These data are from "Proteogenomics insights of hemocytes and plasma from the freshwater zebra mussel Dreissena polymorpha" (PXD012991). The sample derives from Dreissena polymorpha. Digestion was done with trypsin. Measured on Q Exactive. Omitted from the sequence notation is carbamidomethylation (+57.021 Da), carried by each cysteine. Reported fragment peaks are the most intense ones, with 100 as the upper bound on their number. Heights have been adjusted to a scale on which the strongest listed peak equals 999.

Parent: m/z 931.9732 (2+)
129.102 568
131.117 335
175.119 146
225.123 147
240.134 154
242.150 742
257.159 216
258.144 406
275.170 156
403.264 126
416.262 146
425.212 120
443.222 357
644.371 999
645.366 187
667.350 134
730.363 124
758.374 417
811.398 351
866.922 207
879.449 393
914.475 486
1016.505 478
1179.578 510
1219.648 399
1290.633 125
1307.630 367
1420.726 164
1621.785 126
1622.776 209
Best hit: IQSNIQYHAEFEKQK
Assignment confidence: 0.99
Mods: none
Theoretical neutral mass: 1861.9323 Da
Error: -0.2 ppm
Share of listed intensity explained: 61%
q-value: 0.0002
Peaks accounted for: 275.170 y2+ +QK | 403.264 y3+ +K | 879.449 y7+ | 1016.505 y8+ +H | 1179.578 y9+ +Y | 1307.630 y10+ +Q | 1420.726 y11+ +I | 1621.785 y13+ +SN | 811.398 y13++ | 242.150 b2+ +IQ | 443.222 b4+ +SN | 129.102 y1-H2O+ | 257.159 y2-H2O+ | 258.144 y2-NH3+ | 866.922 y14-NH3++ | 225.123 b2-NH3+ | 425.212 b4-H2O+ | 1622.776 y13+ M+1